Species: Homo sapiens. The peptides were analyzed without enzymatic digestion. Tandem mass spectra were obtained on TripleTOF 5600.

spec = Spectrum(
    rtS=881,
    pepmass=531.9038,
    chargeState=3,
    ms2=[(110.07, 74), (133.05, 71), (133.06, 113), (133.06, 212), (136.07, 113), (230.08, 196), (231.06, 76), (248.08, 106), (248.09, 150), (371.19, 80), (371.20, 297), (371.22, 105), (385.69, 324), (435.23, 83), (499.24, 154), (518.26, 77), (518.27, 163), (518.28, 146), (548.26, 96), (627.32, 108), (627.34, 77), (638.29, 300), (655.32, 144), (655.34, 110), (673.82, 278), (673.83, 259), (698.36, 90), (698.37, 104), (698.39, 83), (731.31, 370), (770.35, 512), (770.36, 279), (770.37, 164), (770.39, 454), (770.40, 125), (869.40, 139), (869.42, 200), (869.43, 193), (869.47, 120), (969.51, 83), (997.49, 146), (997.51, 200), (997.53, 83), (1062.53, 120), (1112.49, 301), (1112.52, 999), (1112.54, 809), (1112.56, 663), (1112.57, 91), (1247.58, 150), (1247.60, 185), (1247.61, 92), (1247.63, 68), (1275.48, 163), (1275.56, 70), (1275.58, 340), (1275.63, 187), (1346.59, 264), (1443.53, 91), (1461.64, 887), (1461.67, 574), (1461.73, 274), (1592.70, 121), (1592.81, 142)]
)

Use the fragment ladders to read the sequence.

For the precursor at m/z 531.9038 in charge state 3+, the neutral mass is 1592.690 Da.

b ladder, read from the N-terminal end, beginning with a proton (1.007):
b ion 371.20: +370.19 = residues left unassigned
b ion 518.27: +147.07 = F
b ion 655.34: +137.07 = H
b ion 770.36: +115.02 = D
b ion 869.43: +99.07 = V
b ion 997.49: +128.06 = Q
b ion 1112.52: +115.03 = D
b ion 1275.58: +163.06 = Y
b ion 1461.64: +186.06 = a gap (could be W, or A + D, or E + G, in either order)
Going from the last b ion to the whole peptide (MH+ minus water): 114.05 = N

These singly charged ions give only part of the sequence: [370.19]FHDVQDY[186.06]N.

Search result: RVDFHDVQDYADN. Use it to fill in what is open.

The gap of 370.19 is RVD, calculated 370.196.
The gap of 186.06 is AD, calculated 186.064.
Calculated mass 1592.686 Da; observed 1592.690 Da.

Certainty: 99%
Fragment ions: b9 (1112.52) | b12 (1461.64) | b12^2 (731.31) | b10 (1275.58) | b6^2 (385.69) | b10^2 (638.29) | b3 (371.20) | b6 (770.36) | b11^2 (673.82) | b11 (1346.59) | y2-H2O (230.08) | b7 (869.43) | b4 (518.27) | b8^2 (499.24) | a10 (1247.58) | y2 (248.09) | b8 (997.49) | immonium Y (136.07) | y1 (133.06) | b5 (655.34) | b9-NH3^2 (548.26) | a8 (969.51) | b7^2 (435.23) | a5 (627.34) | y2-NH3 (231.06) | immonium H (110.07)